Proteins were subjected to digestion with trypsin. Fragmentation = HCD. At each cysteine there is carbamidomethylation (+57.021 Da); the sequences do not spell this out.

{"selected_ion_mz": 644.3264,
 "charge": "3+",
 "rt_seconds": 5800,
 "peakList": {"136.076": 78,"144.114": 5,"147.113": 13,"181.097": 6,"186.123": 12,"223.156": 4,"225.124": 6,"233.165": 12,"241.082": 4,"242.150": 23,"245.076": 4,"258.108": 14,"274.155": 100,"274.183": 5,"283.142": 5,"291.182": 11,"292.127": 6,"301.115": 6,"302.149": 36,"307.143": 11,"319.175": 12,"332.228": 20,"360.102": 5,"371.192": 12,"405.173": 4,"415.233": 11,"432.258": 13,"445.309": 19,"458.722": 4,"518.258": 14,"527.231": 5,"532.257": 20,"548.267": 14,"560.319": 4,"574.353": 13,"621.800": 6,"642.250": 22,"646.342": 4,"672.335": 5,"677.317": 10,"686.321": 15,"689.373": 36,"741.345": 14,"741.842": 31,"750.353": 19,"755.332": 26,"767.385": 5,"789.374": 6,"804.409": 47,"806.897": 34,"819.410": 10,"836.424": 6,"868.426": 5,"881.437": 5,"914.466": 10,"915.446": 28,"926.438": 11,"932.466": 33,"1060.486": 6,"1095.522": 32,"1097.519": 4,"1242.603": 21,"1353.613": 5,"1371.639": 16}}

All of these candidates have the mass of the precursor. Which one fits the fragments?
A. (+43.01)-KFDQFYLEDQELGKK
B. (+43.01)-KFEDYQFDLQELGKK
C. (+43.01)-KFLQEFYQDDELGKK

Select C ((+43.01)-KFLQEFYQDDELGKK). The b and y ions that match come to 7 for A, 7 for B and 19 for C.

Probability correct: 0.99
Peak labels:
ion	m/z
Imm-Y	136.076
a1	144.114
y1	147.113
GK internal	186.123
y4++	223.156
LQ internal	242.150
DE internal	245.076
QE internal	258.108
a2	291.182
YQ internal	292.127
b2-NH3	302.149
b2	319.175
y3	332.228
DDE internal	360.102
LQE internal	371.192
QEF internal	405.173
b3-NH3	415.233
b3	432.258
y4	445.309
FLQE internal	518.258
y9++	548.267
b4	560.319
y5	574.353
b9++	621.800
b5-NH3	672.335
y11-H2O++	677.317
y11++	686.321
b5	689.373
y12-H2O++	741.345
y12-NH3++	741.842
y12++	750.353
y7	804.409
y13++	806.897
b6-NH3	819.410
b6	836.424
y8-H2O	914.466
y8-NH3	915.446
y8	932.466
y9	1095.522
y11-H2O	1353.613
y11	1371.639